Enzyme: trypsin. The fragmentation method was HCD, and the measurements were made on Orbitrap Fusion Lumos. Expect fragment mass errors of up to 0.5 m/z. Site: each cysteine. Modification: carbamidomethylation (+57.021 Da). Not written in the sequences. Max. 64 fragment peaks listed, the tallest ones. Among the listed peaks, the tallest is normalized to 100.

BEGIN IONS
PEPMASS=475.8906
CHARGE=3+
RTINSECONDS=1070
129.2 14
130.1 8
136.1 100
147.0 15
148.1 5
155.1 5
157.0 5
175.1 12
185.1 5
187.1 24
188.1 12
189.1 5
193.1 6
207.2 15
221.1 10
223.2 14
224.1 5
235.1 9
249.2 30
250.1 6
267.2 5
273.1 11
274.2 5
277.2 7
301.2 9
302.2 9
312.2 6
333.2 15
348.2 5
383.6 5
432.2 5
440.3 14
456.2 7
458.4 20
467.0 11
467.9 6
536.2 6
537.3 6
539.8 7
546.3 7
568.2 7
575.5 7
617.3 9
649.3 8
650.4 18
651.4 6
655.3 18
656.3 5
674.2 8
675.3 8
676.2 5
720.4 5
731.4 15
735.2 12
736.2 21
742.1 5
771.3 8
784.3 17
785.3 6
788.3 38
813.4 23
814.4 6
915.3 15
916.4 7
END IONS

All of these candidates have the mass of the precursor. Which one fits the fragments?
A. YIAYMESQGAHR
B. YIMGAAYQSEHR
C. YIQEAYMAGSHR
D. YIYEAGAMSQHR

A; YIAYMESQGAHR. Matched fragment ions of the b and y series: 16 for A, 8 for B, 6 for C and 7 for D.

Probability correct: 99%
Assigned peaks:
imm. Y 136.1
y1 175.1
a2 249.2
b2 277.2
y2 312.2
b3 348.2
y4 440.3
y8++ 458.4
y9++ 539.8
y5 568.2
y10++ 575.5
b11-H2O++ 617.3
y6 655.3
y6 13C 656.3
b6 771.3
y7 784.3
y7 13C 785.3
y8 915.3
y8 13C 916.4